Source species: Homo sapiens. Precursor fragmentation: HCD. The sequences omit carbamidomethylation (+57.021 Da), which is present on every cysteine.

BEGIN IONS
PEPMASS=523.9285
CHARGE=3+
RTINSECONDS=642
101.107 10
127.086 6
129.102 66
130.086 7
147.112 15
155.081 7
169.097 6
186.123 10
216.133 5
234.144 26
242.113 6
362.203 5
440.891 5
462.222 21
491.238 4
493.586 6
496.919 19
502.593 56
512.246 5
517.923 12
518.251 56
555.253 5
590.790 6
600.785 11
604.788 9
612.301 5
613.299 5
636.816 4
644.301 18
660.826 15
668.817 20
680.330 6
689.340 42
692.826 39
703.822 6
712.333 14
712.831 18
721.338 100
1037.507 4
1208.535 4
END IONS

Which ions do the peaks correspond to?
* 147.11 = y1 +K
* 234.14 = y2 +S
* 362.20 = y3 +Q
* 1037.51 = y9
* 600.79 = y10(2+) +Y
* 644.30 = y11(2+) +S
* 692.83 = y12(2+) +P
* 462.22 = y12(3+)
* 721.34 = y13(2+) +G
* 186.12 = b2 +KG
* 555.25 = b10(2+)
* 604.79 = b11(2+) +V
* 668.82 = b12(2+) +Q
* 712.33 = b13(2+) +S
* 129.10 = y1-H2O
* 130.09 = y1-NH3
* 216.13 = y2-H2O
* 612.30 = y11-CH4SO(2+)
* 660.83 = y12-CH4SO(2+)
* 689.34 = y13-CH4SO(2+)
* 712.83 = y13-NH3(2+)
* 169.10 = b2-NH3
* 703.82 = b13-NH3(2+)
* 101.11 = a1
* 502.59 = precursor-CH4SO(3+)
* 517.92 = precursor-H2O(3+)
* 518.25 = precursor-NH3(3+)
* 127.09 = int(GP-CO)
* 155.08 = int(GP)
* 242.11 = int(GPS)

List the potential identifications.
KGPSYGM(+15.99)SREVQSK [near certain]